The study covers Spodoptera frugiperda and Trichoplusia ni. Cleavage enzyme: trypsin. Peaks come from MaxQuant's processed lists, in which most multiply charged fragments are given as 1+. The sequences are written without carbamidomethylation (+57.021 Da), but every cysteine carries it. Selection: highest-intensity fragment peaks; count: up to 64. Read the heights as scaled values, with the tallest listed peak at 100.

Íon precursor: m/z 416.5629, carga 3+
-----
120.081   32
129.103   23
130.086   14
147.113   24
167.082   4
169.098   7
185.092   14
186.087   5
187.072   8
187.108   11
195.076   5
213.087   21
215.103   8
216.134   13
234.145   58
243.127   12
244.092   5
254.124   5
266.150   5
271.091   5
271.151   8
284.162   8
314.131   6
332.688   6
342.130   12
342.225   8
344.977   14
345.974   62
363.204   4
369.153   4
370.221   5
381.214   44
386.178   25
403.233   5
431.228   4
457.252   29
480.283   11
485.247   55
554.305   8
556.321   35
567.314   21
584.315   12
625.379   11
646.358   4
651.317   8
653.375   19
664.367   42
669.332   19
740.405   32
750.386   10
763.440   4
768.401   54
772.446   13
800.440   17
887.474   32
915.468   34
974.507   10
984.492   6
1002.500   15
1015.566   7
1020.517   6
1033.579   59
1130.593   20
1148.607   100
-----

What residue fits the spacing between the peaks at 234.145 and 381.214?
Measured gap 147.069 versus residue mass 147.068: a match to phenylalanine (F).

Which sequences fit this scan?
1. VN[+0.9840]NRVPSVFSK (85%)
2. none of these (15%)

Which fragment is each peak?
147.113	y1
234.145	y2
381.214	y3
480.283	y4
567.314	y5
284.162	y5 2+
664.367	y6
332.688	y6 2+
763.440	y7
1033.579	y9
1148.607	y10
215.103	b2
485.247	b4
243.127	b4 2+
584.315	b5
768.401	b7
129.103	y1-H2O
130.086	y1-NH3
216.134	y2-H2O
363.204	y3-H2O
646.358	y6-H2O
1015.566	y9-H2O
1130.593	y10-H2O
750.386	b7-H2O
187.108	a2
457.252	a4
556.321	a5
740.405	a7
167.082	int PS-H2O
185.092	int PS
271.151	int NR
370.221	int NRV
386.178	int N[+0.9840]NR
431.228	int PSVF
120.081	immonium F

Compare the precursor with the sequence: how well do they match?
Theoretical m/z = 416.5629, thus error = -0.1 ppm.

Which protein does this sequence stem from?
Small ribosomal subunit protein uS4 (LOC118265952, A0A9R0EHL9, Spodoptera frugiperda), residues 2 to 12; it is shared, with other genes numbering 2.

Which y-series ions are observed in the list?
y1, y2, y3, y4, y5, y6, y7, y9 and y10.

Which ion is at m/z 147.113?
At m/z 147.113 the ion is y1, which denotes the last residue (K), charge 1+.